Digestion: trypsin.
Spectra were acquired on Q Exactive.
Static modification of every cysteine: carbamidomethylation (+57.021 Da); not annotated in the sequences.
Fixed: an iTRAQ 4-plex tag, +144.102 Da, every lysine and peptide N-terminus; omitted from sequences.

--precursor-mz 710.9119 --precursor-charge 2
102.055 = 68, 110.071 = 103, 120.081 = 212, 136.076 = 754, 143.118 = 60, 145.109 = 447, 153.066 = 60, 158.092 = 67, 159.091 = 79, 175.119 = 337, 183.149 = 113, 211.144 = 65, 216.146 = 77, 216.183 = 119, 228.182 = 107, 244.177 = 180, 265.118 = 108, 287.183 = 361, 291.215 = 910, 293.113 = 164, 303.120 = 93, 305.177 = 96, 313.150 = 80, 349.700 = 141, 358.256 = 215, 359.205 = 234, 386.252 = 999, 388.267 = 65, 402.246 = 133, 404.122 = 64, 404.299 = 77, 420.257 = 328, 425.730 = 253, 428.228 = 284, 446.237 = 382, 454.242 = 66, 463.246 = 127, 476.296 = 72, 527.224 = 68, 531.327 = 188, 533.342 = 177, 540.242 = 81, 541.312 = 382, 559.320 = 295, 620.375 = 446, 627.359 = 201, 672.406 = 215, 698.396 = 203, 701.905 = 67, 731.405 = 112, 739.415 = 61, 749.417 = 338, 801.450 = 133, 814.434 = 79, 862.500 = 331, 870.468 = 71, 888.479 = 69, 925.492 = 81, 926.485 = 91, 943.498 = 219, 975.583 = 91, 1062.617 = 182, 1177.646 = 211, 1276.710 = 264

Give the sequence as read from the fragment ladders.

The precursor ion at m/z 710.9119 carries charge 2+, so its neutral mass is 1419.809 Da.

Starting from water plus a proton (19.018), the y series reads from the C-terminus:
y1 291.215: +272.197 = K(+144.10)
y2 420.257: +129.042 = E
y3 533.342: +113.085 = L/I
y4 620.375: +87.033 = S
y5 749.417: +129.042 = E
y6 862.500: +113.083 = L/I
y7 975.583: +113.083 = L/I
y8 1062.617: +87.034 = S
y9 1177.646: +115.029 = D
Spacing between the final y ion and MH+: 243.17 = V with the terminal +144.10

b series, N-terminal end first, starting from the mass of a proton (1.007):
b1 244.177: +243.170 = V with the terminal +144.10
b2 359.205: +115.028 = D
b3 446.237: +87.032 = S
b4 559.320: +113.083 = L/I
b5 672.406: +113.086 = L/I
b6 801.450: +129.044 = E
b7 888.479: +87.029 = S
(MH+ - H2O) less the final b ion: 514.33 = a gap of unknown composition

The peptide assignment is VDSLLESLEK, for which the calculated mass is 1419.806 Da. These steps cannot tell L from I.

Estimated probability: 99%
Matched peaks:
291.22  y1+
420.26  y2+
533.34  y3+
620.38  y4+
749.42  y5+
862.50  y6+
975.58  y7+
1062.62  y8+
1177.65  y9+
244.18  b1+
359.21  b2+
446.24  b3+
559.32  b4+
672.41  b5+
801.45  b6+
888.48  b7+
402.25  y2-H2O+
731.41  y5-H2O+
428.23  b3-H2O+
541.31  b4-H2O+
870.47  b7-H2O+
216.18  a1+
531.33  a4+
701.91  p-H2O++
102.06  Imm-E
145.11  intact tag